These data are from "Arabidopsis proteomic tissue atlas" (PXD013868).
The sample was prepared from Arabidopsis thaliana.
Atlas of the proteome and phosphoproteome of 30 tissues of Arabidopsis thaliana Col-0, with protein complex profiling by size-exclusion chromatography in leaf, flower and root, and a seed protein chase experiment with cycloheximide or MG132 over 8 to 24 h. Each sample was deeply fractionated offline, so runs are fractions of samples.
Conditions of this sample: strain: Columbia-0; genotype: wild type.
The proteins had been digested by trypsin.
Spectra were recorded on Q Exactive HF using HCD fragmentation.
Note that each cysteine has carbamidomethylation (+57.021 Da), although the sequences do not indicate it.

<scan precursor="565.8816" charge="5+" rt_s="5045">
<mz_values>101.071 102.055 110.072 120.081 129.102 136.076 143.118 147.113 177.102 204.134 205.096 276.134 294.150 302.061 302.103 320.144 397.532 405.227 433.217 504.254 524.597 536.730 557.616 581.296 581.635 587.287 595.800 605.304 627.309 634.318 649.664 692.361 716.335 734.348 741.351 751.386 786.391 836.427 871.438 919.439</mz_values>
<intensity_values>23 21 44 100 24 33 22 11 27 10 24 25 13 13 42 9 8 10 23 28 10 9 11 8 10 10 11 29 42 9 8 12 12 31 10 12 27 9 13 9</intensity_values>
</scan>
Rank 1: EAIHATEQGFAVGMHAALHINPYYGK
Conf.: 90%
Competing matches: none
Modified residues: none; Elemental formula: C128H189N35O36S; Monoisotopic mass: 2824.3755 Da; Error: -1.4 ppm; Bonds covered: 8 of 25; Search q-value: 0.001; Precursor neutral mass: 2824.372 Da; Stretches of unproven order: E1-F10, G13-M14, H15-I20, P22-Y24
Ions assigned: 120.08 = immonium F, 110.07 = immonium H, 627.31 = y5, 136.08 = immonium Y, 734.35 = b7-H2O, 605.30 = b6-H2O, 504.25 = b5-H2O, 177.10 = int GF-CO, 786.39 = y14^2, 276.13 = int GFA, 129.10 = y1-H2O, 205.10 = int GF, 101.07 = immonium Q, 433.22 = b4-H2O, 102.06 = a1, 871.44 = y16^2, 692.36 = y12^2, 147.11 = y1, 557.62 = y15^3, 524.60 = y14^3, 581.64 = y16^3+i, 741.35 = y6, 204.13 = y2, 919.44 = b9-H2O, 581.30 = y16^3